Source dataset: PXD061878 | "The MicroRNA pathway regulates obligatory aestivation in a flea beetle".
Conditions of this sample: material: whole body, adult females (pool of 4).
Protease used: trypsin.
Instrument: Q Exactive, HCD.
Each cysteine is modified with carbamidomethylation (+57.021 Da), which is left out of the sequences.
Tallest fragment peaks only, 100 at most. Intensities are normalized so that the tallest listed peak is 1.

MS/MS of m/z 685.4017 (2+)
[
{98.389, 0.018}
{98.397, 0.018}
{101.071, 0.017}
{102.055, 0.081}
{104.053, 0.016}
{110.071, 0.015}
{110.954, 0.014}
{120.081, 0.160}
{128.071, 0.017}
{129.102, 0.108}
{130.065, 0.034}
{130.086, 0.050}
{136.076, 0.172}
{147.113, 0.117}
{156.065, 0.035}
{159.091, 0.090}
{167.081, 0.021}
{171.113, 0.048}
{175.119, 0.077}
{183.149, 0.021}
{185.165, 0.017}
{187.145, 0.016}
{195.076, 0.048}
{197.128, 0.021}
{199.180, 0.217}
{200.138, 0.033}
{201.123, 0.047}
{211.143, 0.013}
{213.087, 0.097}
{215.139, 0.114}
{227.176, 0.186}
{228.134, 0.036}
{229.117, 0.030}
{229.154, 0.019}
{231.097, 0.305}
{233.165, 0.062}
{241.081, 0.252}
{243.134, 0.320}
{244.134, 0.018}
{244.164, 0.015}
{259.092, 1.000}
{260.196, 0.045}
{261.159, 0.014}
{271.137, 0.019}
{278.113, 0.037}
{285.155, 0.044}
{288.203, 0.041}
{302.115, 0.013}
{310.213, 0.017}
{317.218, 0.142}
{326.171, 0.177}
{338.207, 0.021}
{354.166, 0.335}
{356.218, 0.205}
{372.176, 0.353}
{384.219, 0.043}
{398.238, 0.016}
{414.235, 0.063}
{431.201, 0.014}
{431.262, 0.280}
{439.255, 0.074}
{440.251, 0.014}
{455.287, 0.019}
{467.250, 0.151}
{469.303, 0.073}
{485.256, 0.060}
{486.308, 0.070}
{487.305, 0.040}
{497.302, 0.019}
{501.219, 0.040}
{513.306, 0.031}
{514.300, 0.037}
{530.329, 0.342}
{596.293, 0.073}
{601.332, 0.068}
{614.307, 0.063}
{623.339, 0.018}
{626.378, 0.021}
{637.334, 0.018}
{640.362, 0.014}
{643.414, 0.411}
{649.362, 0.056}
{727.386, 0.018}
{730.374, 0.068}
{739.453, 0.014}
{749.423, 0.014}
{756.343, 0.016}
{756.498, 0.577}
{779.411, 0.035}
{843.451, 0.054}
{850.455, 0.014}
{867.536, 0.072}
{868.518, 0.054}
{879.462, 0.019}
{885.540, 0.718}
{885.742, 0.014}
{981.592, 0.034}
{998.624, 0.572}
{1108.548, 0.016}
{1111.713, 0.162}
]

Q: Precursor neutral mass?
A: The neutral mass is 1368.789 Da, from (m/z − 1.00728) × 2.

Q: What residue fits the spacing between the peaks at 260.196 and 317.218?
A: The gap comes to 57.022. The residue that fits is glycine (G), residue mass 57.021.

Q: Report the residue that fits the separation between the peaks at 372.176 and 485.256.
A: gap=113.080; residue=leucine or isoleucine (L/I); residue mass=113.084

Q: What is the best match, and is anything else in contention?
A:
* EEILELLVNGLK - 99%

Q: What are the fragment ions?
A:
147.113 → y1
260.196 → y2
317.218 → y3
431.262 → y4
530.329 → y5
643.414 → y6
756.498 → y7
885.540 → y8
998.624 → y9
1111.713 → y10
259.092 → b2
372.176 → b3
485.256 → b4
614.307 → b5
727.386 → b6
129.102 → y1-H2O
130.086 → y1-NH3
414.235 → y4-NH3
513.306 → y5-NH3
867.536 → y8-H2O
868.518 → y8-NH3
981.592 → y9-NH3
241.081 → b2-H2O
354.166 → b3-H2O
467.250 → b4-H2O
596.293 → b5-H2O
102.055 → a1
231.097 → a2
171.113 → internal-GL
199.180 → internal-IL-CO
215.139 → internal-EI-CO
227.176 → internal-IL
243.134 → internal-EI
271.137 → internal-VNG
285.155 → internal-NGL
338.207 → internal-EIL-H2O
356.218 → internal-EIL
455.287 → internal-ELLV
469.303 → internal-ILEL

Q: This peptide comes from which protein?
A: glutamine--fructose-6-phosphate transaminase (isomerizing) (PSYICH_LOCUS6960, A0A9P0CR96), residues 15 to 26.